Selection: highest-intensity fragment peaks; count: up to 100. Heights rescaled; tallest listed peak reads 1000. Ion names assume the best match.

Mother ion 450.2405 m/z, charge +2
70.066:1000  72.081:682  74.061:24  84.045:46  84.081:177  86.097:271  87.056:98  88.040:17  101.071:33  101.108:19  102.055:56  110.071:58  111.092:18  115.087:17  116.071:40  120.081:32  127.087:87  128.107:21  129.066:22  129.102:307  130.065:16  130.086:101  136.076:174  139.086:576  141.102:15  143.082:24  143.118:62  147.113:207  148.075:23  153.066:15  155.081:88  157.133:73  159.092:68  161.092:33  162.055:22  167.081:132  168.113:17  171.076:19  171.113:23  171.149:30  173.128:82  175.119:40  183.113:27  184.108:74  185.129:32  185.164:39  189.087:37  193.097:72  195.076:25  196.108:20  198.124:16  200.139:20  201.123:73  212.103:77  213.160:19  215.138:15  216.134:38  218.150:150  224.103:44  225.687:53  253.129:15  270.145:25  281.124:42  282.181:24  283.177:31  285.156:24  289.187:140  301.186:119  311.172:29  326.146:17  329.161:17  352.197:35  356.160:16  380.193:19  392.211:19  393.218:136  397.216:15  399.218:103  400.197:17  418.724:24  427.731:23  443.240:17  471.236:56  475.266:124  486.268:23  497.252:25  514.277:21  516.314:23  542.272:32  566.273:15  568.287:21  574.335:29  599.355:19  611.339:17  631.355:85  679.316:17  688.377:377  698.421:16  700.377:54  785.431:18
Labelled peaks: y1 (147.11), y2 (218.15), y3 (289.19), y4 (475.27), y5 (574.34), y6 (631.36), y7 (688.38), y8 (785.43), y8^2+ (393.22), b2 (212.10), b4 (326.15), y1-H2O (129.10), y1-NH3 (130.09), y2-H2O (200.14), y2-NH3 (201.12), a1 (87.06), a2 (184.11), internal AA-CO (115.09), internal PG-CO (127.09), internal AA (143.08), internal PG (155.08), internal PGGV (311.17), internal WAA (329.16), internal GGVW (400.20), internal PGGVW (497.25), internal PGGVWA (568.29), immonium P (70.07), immonium V (72.08), immonium K-NH3 (84.08), immonium K (101.11), immonium W (159.09)
Match: [Carbamidomethyl]-GPGGVWAAK
Reliability: 85%
Modifications: carbamidomethylation on the N-terminus; Molecular formula: C41H62N12O11; Precursor error: +0.4 ppm; Share of listed intensity explained: 57%; Bonds covered: 8 of 8

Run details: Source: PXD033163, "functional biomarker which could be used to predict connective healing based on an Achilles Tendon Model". This one is from Homo sapiens. The enzyme used for digestion was trypsin. How were the ions fragmented? By HCD.